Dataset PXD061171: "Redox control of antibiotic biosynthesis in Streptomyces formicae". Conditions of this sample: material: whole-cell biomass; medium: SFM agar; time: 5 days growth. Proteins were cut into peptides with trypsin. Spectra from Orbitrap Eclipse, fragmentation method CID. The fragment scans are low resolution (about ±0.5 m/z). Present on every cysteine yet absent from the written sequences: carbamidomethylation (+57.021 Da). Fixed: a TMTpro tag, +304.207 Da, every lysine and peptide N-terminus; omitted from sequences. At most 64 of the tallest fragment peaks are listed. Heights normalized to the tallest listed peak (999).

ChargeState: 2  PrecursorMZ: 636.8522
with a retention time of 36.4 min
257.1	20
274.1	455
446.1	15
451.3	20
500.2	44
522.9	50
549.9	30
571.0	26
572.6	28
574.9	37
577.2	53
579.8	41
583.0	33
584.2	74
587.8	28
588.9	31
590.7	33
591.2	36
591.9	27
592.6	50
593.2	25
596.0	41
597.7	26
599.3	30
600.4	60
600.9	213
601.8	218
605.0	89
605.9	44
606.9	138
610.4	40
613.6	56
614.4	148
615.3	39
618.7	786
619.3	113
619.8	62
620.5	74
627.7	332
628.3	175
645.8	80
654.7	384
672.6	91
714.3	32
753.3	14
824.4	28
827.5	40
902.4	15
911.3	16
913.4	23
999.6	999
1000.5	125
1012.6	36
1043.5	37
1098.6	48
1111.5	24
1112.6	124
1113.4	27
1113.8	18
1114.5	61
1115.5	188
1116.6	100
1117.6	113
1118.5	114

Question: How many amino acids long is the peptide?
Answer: It has 10 residues.

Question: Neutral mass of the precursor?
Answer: The expression (m/z − 1.00728) × 2 evaluates to 1271.690 Da.

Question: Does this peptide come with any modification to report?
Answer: The answer is no.

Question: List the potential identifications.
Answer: GSAGHIGDVR, very strong

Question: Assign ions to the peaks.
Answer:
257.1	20 y2-NH3
274.1	455 y2
446.1	15 y4
451.3	20 unassigned
500.2	44 unassigned
522.9	50 unassigned
549.9	30 unassigned
571.0	26 unassigned
572.6	28 unassigned
574.9	37 unassigned
577.2	53 b4
579.8	41 unassigned
583.0	33 unassigned
584.2	74 unassigned
587.8	28 unassigned
588.9	31 unassigned
590.7	33 unassigned
591.2	36 unassigned
591.9	27 unassigned
592.6	50 unassigned
593.2	25 unassigned
596.0	41 unassigned
597.7	26 unassigned
599.3	30 unassigned
600.4	60 unassigned
600.9	213 unassigned
601.8	218 unassigned
605.0	89 unassigned
605.9	44 unassigned
606.9	138 unassigned
610.4	40 unassigned
613.6	56 unassigned
614.4	148 unassigned
615.3	39 unassigned
618.7	786 unassigned
619.3	113 unassigned
619.8	62 unassigned
620.5	74 unassigned
627.7	332 p-H2O++
628.3	175 unassigned
645.8	80 unassigned
654.7	384 unassigned
672.6	91 unassigned
714.3	32 b5
753.3	14 unassigned
824.4	28 y8
827.5	40 b6
902.4	15 unassigned
911.3	16 unassigned
913.4	23 unassigned
999.6	999 b8
1000.5	125 b8 13C
1012.6	36 unassigned
1043.5	37 unassigned
1098.6	48 b9
1111.5	24 unassigned
1112.6	124 unassigned
1113.4	27 unassigned
1113.8	18 unassigned
1114.5	61 unassigned
1115.5	188 unassigned
1116.6	100 unassigned
1117.6	113 unassigned
1118.5	114 unassigned

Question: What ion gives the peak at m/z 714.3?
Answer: The peak at m/z 714.3 is b5: the first 5 residues (GSAGH), charge 1+.

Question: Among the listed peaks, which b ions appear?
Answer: b4, b5, b6, b8 and b9.

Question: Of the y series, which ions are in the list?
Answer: y2, y4 and y8.